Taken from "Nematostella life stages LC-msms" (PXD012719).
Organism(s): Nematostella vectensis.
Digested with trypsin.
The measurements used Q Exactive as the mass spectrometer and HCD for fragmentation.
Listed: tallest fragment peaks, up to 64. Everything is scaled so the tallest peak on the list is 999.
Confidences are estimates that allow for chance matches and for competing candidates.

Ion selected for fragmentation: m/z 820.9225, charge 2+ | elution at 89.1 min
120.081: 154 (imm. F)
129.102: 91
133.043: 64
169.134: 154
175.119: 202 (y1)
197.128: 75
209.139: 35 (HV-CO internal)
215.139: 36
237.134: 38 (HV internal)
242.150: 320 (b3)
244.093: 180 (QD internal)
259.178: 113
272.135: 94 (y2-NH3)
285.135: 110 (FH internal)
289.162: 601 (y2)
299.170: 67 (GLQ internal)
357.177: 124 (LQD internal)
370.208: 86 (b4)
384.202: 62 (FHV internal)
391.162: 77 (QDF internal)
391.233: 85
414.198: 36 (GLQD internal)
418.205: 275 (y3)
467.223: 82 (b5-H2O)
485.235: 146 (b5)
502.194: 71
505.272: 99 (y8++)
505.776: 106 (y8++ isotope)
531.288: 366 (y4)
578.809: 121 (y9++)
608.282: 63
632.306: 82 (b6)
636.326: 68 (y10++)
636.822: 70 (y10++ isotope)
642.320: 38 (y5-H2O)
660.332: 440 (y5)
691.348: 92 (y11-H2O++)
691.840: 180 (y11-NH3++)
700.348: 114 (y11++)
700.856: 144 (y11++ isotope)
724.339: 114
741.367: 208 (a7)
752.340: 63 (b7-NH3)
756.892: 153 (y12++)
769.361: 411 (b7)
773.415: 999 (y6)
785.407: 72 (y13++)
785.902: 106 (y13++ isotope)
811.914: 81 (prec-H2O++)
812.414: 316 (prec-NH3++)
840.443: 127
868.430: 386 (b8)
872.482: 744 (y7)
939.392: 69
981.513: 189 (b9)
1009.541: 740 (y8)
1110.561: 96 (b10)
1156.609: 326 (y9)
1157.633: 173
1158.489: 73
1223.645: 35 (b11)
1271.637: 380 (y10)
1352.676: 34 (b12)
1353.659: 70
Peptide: AGLQDFHVIEIENR
Estimated confidence: very strong, 99%
Runners-up: none
Molecular formula: C72H113N21O23
Intensity explained: 88%
Bond coverage: 13 of 13
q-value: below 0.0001
Protein match: Glutaredoxin-2, mitochondrial (NEMVEDRAFT_v1g227249, A7SJ69)
Residues: 41-54
Protein's organism: Nematostella vectensis
Order not shown by the fragments: none